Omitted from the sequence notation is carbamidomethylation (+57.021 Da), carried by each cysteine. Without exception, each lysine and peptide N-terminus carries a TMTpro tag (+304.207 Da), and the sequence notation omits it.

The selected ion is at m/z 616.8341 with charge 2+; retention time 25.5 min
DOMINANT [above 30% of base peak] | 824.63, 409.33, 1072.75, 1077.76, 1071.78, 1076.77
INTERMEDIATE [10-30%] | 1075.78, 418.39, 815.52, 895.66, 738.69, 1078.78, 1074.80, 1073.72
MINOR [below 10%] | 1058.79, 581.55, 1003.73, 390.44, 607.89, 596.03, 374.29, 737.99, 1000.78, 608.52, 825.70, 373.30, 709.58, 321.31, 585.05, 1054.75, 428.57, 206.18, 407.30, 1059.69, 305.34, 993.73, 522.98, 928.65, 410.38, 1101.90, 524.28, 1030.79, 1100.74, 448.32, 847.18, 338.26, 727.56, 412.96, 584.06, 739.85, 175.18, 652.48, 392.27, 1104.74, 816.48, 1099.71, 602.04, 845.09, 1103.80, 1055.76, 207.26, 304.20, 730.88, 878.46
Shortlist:
1. IYQDAYR, very high
Chemical formula: C50[13C]7H86N12[15N]2O16; Calculated mass: 1231.6522 Da; Precursor error: +1.2 ppm; Cleavages seen: 6 of 6; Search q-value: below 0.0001; Order taken from the database: none
Fragment matches:
321.31 y2-NH3
338.26 y2
390.44 a1
409.33 y3
410.38 y3 13C
418.39 b1
524.28 y4
581.55 b2
709.58 b3
815.52 y6
816.48 y6 13C
824.63 b4
825.70 b4 13C
895.66 b5
1030.79 a6
1058.79 b6
1059.69 b6 13C

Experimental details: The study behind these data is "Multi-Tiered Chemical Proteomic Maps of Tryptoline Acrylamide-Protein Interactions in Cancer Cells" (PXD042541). Taxonomy: Homo sapiens. Human cancer cells treated with alkynylated stereoprobes; labelled proteins enriched and analysed by multiplexed chemoproteomic LC-MS/MS on Orbitrap Fusion/Eclipse. Conditions of this sample: strain: Ramos; material: cells. The proteins were cleaved with trypsin. Fragmentation method: CID. Expect fragment mass errors of up to 0.5 m/z.